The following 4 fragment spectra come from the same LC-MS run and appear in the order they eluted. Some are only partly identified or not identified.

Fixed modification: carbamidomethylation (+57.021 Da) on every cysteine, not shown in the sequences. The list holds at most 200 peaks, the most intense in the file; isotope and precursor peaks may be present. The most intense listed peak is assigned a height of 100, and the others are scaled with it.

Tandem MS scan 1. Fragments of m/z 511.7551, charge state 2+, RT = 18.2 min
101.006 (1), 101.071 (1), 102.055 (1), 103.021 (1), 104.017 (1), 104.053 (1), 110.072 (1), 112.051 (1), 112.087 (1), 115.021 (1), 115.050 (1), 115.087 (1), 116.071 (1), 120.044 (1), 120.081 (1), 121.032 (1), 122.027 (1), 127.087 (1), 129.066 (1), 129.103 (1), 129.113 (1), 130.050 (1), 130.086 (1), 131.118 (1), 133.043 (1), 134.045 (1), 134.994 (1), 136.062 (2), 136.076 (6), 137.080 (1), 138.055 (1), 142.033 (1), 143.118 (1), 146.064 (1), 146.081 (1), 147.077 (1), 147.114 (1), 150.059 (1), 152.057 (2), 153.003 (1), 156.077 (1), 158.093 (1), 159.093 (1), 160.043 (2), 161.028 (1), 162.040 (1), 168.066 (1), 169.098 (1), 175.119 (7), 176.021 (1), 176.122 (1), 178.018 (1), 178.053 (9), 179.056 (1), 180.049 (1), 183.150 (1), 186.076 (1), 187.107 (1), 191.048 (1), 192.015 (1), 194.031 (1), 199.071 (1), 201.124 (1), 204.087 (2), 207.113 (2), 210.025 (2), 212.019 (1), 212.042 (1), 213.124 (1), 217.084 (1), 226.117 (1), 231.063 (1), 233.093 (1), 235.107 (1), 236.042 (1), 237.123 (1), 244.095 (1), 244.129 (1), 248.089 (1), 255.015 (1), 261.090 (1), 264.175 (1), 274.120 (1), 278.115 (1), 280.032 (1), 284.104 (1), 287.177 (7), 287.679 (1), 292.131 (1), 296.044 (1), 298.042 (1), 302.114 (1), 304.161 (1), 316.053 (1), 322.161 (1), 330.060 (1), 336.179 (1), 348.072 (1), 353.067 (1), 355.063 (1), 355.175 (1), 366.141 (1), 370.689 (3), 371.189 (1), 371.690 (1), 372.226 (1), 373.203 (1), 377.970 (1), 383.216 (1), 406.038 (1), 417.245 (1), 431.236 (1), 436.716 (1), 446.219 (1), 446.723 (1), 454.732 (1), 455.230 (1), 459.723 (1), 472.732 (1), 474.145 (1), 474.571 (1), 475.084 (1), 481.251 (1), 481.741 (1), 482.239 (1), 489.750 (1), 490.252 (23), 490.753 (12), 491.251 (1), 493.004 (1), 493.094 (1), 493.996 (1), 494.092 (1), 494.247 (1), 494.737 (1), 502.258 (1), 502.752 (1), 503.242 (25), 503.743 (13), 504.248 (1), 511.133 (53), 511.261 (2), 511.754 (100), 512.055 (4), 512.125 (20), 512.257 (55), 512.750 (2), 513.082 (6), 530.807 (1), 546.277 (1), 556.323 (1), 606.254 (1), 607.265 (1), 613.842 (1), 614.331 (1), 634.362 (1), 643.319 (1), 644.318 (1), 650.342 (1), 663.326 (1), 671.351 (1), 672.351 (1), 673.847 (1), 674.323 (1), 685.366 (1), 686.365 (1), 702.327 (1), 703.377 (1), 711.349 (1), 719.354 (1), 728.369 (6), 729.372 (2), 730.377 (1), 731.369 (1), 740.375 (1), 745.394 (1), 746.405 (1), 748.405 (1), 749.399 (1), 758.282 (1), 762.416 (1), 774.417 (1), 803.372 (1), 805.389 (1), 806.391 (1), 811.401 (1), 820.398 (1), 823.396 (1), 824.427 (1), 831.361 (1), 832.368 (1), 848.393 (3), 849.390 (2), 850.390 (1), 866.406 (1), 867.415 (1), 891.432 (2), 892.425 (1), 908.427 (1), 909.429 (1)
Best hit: (+43.01)-AYGDRIER (prob. 90%)
Assignments: [(175.119, "y1 +R"), (304.161, "y2 +E"), (417.245, "y3 +I"), (287.177, "y4^2 +R"), (745.394, "y6 +GD"), (373.203, "y6^2"), (454.732, "y7^2 +Y"), (115.050, "b1 +(+43.01)-A"), (278.115, "b2 +Y"), (719.354, "b6"), (848.393, "b7 +E"), (158.093, "y1-NH3"), (556.323, "y4-NH3"), (671.351, "y5-NH3"), (336.179, "y5-NH3^2"), (728.369, "y6-NH3"), (891.432, "y7-NH3"), (446.219, "y7-NH3^2"), (702.327, "b6-NH3"), (831.361, "b7-NH3"), (820.398, "a7"), (502.752, "precursor-H2O^2"), (503.242, "precursor-NH3^2"), (511.754, "precursor^2"), (102.055, "immonium E"), (112.087, "immonium R-NH3"), (129.113, "immonium R"), (136.076, "immonium Y"), (137.080, "immonium Y isotope"), (176.122, "y1 isotope"), (287.679, "y4^2 isotope"), (446.723, "y7-NH3^2 isotope"), (455.230, "y7^2 isotope"), (503.743, "precursor-NH3^2 isotope"), (504.248, "precursor-NH3^2 2nd isotope"), (512.257, "precursor^2 isotope"), (672.351, "y5-NH3 isotope"), (729.372, "y6-NH3 isotope"), (730.377, "y6-NH3 2nd isotope"), (832.368, "b7-NH3 isotope"), (849.390, "b7 isotope"), (850.390, "b7 2nd isotope")]

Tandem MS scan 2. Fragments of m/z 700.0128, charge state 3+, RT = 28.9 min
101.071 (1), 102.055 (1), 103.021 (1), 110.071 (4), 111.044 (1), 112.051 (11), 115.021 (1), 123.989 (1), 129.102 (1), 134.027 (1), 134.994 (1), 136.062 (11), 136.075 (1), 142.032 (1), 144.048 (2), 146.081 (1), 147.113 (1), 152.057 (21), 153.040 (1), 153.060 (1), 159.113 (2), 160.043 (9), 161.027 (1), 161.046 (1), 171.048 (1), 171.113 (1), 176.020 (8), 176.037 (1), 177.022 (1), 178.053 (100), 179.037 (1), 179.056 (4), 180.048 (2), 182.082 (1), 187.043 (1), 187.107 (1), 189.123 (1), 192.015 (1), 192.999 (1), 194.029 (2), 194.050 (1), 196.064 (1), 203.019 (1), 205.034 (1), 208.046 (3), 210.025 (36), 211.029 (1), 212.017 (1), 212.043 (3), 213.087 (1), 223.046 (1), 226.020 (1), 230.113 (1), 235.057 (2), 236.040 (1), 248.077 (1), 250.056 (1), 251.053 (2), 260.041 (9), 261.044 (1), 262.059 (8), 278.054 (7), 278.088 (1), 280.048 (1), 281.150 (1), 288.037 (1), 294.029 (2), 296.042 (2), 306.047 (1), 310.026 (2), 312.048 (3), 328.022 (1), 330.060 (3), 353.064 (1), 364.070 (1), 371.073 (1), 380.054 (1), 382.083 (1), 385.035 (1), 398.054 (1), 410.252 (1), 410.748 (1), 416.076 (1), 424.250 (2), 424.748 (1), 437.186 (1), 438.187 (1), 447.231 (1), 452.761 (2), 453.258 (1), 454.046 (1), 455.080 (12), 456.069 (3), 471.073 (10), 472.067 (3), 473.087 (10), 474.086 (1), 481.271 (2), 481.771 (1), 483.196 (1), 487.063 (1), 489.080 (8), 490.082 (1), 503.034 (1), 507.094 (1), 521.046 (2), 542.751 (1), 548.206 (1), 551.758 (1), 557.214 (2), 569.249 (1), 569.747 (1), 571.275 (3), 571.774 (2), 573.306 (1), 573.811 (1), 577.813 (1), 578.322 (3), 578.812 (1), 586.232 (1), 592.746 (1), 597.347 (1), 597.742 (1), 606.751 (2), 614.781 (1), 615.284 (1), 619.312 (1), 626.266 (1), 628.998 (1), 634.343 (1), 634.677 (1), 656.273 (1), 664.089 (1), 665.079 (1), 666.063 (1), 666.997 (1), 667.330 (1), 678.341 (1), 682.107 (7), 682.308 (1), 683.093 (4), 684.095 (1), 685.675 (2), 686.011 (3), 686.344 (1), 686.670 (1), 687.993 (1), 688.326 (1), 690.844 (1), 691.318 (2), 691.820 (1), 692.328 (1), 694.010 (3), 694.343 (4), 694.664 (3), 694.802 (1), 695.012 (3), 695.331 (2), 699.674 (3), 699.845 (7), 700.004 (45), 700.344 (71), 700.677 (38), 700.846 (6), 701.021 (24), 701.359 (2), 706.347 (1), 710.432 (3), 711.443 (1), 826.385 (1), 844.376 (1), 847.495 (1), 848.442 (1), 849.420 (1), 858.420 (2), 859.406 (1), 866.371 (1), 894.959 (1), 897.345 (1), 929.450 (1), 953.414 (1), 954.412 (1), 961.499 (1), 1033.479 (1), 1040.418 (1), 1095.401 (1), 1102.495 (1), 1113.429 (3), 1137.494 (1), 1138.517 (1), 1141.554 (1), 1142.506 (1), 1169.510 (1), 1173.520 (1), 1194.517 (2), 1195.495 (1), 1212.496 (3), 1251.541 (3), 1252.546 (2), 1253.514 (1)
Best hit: (+43.01)-RVLGQLHGGPSSCSATGTNR (prob. 35%)
Assignments: [(447.231, "y4"), (619.312, "y6 +AT"), (706.347, "y7 +S"), (866.371, "y8 +C"), (953.414, "y9 +S"), (1137.494, "y11 +PS"), (569.249, "y11^2"), (1194.517, "y12 +G"), (1251.541, "y13 +G"), (626.266, "y13^2"), (694.802, "y14^2 +H"), (597.347, "b5"), (710.432, "b6 +L"), (847.495, "b7 +H"), (424.250, "b7^2"), (452.761, "b8^2 +G"), (481.271, "b9^2 +G"), (573.306, "b11^2 +PS"), (694.010, "precursor-H2O^3"), (694.343, "precursor-NH3^3"), (101.071, "immonium Q"), (110.071, "immonium H"), (424.748, "b7^2 isotope"), (453.258, "b8^2 isotope"), (481.771, "b9^2 isotope"), (569.747, "y11^2 isotope"), (573.811, "b11^2 isotope"), (954.412, "y9 isotope"), (1252.546, "y13 isotope")]

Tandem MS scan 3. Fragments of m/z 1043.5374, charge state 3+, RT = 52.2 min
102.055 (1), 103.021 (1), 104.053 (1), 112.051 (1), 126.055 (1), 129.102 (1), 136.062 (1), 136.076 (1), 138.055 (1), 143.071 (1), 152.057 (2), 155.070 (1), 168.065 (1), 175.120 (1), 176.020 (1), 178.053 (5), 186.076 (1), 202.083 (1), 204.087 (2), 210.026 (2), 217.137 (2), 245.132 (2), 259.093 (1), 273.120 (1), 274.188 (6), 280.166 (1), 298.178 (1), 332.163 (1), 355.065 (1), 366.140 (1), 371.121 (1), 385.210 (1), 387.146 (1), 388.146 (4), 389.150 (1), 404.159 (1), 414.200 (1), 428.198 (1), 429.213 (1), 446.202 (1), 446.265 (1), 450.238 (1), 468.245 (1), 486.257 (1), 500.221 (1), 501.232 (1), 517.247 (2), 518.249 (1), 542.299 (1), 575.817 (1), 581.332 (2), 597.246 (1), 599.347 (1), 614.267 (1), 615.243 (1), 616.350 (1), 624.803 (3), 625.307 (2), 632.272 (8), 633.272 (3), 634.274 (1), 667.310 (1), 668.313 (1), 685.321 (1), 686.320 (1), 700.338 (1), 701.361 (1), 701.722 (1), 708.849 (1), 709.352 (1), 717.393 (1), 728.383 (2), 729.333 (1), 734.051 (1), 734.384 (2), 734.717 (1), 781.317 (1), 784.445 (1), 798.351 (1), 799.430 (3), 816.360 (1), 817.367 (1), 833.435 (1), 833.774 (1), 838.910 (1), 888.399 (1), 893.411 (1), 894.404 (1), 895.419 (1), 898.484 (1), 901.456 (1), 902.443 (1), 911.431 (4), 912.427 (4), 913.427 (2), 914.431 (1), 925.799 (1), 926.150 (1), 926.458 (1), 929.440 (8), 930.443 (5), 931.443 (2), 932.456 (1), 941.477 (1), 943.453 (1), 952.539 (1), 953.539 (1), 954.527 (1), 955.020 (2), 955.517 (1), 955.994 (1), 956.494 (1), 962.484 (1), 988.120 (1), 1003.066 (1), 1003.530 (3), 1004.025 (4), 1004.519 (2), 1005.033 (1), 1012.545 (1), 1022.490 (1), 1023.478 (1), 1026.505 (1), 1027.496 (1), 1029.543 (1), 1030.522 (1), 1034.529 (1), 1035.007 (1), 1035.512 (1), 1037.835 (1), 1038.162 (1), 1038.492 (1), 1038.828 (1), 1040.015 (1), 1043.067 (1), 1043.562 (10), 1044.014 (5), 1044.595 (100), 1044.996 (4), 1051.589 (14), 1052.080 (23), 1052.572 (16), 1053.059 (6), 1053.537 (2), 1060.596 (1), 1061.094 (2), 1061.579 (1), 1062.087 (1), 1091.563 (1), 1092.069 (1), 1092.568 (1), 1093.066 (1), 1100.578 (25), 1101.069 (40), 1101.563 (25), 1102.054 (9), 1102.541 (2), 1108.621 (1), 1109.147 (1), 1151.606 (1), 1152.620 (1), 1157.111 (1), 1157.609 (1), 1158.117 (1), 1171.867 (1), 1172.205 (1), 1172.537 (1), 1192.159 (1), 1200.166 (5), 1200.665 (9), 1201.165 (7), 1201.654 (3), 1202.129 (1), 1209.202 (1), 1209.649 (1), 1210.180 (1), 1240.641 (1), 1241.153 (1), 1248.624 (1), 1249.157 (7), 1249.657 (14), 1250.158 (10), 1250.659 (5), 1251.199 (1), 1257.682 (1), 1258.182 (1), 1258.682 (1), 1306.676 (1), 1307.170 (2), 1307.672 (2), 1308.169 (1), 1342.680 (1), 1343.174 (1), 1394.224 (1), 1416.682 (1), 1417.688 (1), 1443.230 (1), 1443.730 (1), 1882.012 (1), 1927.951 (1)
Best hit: MISNADPSIPPPPRAPAPAPPGT(+79.97)VTQVDVR (prob. 80%)
Assignments: [(175.120, "y1 +R"), (274.188, "y2 +V"), (616.350, "y5 +QVD"), (717.393, "y6 +T"), (624.803, "y11^2"), (1416.682, "y13 +PA"), (708.849, "y13^2"), (1003.530, "y19^2"), (1100.578, "y21^2 +PP"), (1157.111, "y22^2 +I"), (1249.157, "y24^2 +PS"), (1306.676, "y25^2 +D"), (245.132, "b2 +MI"), (332.163, "b3 +S"), (446.202, "b4 +N"), (517.247, "b5 +A"), (632.272, "b6 +D"), (729.333, "b7 +P"), (816.360, "b8 +S"), (929.440, "b9 +I"), (1026.505, "b10 +P"), (799.430, "y7-NH3"), (575.817, "y11-H3PO4^2"), (700.338, "y13-NH3^2"), (954.527, "y19-H3PO4^2"), (1003.066, "y20-H3PO4^2"), (1051.589, "y21-H3PO4^2"), (1091.563, "y21-H2O^2"), (1092.069, "y21-NH3^2"), (1200.166, "y24-H3PO4^2"), (1240.641, "y24-NH3^2"), (1257.682, "y25-H3PO4^2"), (428.198, "b4-H2O"), (500.221, "b5-NH3"), (614.267, "b6-H2O"), (615.243, "b6-NH3"), (798.351, "b8-H2O"), (911.431, "b9-H2O"), (912.427, "b9-NH3"), (728.383, "b14-H2O^2"), (1029.543, "b21-NH3^2"), (1157.609, "b24-H3PO4^2"), (1248.624, "b25-NH3^2"), (217.137, "a2"), (1037.835, "precursor-NH3^3"), (202.083, "int SN"), (273.120, "int SNA"), (280.166, "int PSI-H2O"), (298.178, "int PSI"), (388.146, "int SNAD"), (104.053, "immonium M"), (389.150, "int SNAD isotope"), (518.249, "b5 isotope"), (625.307, "y11^2 isotope"), (633.272, "b6 isotope"), (634.274, "b6 2nd isotope"), (709.352, "y13^2 isotope"), (817.367, "b8 isotope"), (913.427, "b9-NH3 isotope"), (914.431, "b9-NH3 2nd isotope"), (930.443, "b9 isotope"), (931.443, "b9 2nd isotope"), (1004.025, "y19^2 isotope"), (1004.519, "y19^2 2nd isotope"), (1038.162, "precursor-NH3^3 isotope"), (1038.492, "precursor-NH3^3 2nd isotope"), (1038.828, "precursor-NH3^3 3rd isotope"), (1092.568, "y21-NH3^2 isotope"), (1093.066, "y21-NH3^2 2nd isotope"), (1158.117, "b24-H3PO4^2 isotope"), (1200.665, "y24-H3PO4^2 isotope"), (1201.165, "y24-H3PO4^2 2nd isotope"), (1249.657, "y24^2 isotope"), (1250.158, "y24^2 2nd isotope"), (1250.659, "y24^2 3rd isotope"), (1258.182, "y25-H3PO4^2 isotope"), (1258.682, "y25-H3PO4^2 2nd isotope"), (1307.170, "y25^2 isotope"), (1307.672, "y25^2 2nd isotope"), (1308.169, "y25^2 3rd isotope"), (1417.688, "y13 isotope")]

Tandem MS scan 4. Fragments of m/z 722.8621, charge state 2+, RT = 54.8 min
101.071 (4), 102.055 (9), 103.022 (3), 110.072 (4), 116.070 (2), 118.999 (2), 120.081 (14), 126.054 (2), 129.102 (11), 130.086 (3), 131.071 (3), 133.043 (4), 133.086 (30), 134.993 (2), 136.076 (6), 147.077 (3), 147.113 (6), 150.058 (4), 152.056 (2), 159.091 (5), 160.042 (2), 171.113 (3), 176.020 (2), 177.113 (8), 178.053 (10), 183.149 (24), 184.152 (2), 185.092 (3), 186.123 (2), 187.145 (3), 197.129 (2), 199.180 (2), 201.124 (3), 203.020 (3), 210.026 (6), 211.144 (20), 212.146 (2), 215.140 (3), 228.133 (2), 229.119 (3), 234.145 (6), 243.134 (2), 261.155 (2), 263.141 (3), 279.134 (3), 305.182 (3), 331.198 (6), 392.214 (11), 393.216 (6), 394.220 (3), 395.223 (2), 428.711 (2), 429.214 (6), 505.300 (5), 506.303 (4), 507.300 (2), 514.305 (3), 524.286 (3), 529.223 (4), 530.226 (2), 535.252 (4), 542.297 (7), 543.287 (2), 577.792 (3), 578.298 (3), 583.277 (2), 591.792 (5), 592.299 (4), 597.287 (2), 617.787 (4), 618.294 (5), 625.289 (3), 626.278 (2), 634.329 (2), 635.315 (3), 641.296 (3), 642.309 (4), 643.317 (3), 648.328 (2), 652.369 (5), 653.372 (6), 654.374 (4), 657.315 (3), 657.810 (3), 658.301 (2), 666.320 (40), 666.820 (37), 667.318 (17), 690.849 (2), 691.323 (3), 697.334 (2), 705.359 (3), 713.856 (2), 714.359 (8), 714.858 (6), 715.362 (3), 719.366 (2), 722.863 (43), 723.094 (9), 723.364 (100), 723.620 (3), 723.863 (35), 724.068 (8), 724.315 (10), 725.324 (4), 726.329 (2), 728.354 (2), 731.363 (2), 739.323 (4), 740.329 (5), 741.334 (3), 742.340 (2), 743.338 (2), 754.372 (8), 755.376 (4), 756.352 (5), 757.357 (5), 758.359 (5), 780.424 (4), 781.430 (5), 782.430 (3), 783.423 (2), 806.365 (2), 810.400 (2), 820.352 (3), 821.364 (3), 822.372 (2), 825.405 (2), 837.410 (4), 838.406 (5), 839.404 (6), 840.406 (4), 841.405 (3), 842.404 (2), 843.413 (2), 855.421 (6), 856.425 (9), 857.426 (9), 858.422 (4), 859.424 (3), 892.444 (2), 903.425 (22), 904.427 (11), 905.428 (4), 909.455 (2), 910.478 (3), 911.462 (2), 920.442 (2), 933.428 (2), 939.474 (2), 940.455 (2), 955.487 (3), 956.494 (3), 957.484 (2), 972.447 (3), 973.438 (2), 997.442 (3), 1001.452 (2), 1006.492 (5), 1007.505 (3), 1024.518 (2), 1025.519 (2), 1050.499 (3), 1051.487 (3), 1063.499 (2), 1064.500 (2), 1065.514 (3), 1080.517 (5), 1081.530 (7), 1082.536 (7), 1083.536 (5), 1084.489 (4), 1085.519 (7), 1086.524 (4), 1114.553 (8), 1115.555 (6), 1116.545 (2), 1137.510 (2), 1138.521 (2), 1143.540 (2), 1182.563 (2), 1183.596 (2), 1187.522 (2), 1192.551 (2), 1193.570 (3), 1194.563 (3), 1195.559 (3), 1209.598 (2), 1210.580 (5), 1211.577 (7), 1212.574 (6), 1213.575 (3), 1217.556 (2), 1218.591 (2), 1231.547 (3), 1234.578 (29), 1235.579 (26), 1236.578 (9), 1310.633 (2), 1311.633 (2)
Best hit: LPPSFPGNKDELM (prob. 99%)
Assignments: [(150.058, "y1 +M"), (263.141, "y2 +L"), (806.365, "y7"), (903.425, "y8 +P"), (1050.499, "y9 +F"), (1234.578, "y11 +PS"), (617.787, "y11^2"), (666.320, "y12^2 +P"), (211.144, "b2 +LP"), (542.297, "b5 +PSF"), (591.792, "b11^2"), (1217.556, "y11-NH3"), (657.315, "y12-H2O^2"), (524.286, "b5-H2O"), (583.277, "b11-NH3^2"), (183.149, "a2"), (514.305, "a5"), (713.856, "precursor-H2O^2"), (722.863, "precursor^2"), (429.214, "int PPSF"), (102.055, "immonium E"), (120.081, "immonium F"), (184.152, "a2 isotope"), (212.146, "b2 isotope"), (592.299, "b11^2 isotope"), (618.294, "y11^2 isotope"), (666.820, "y12^2 isotope"), (667.318, "y12^2 2nd isotope"), (904.427, "y8 isotope"), (905.428, "y8 2nd isotope"), (1235.579, "y11 isotope"), (1236.578, "y11 2nd isotope")]

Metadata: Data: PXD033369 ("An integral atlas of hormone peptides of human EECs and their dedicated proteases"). Sample origin: Homo sapiens. Human ileum-derived organoids with doxycycline-inducible NEUROG3 were differentiated into enteroendocrine cells to study prohormone processing. CRISPR-Cas9 knockouts of hormone-processing proteases (PCSK1, PCSK2, PCSK1/PCSK2, CPE, CPB1 and others) were compared with parental and wild-type sibling clones by peptidomics of intracellular lysates and stimulated secretomes, in technical triplicates. Digested with trypsin. The measurements were made on Orbitrap Exploris 480.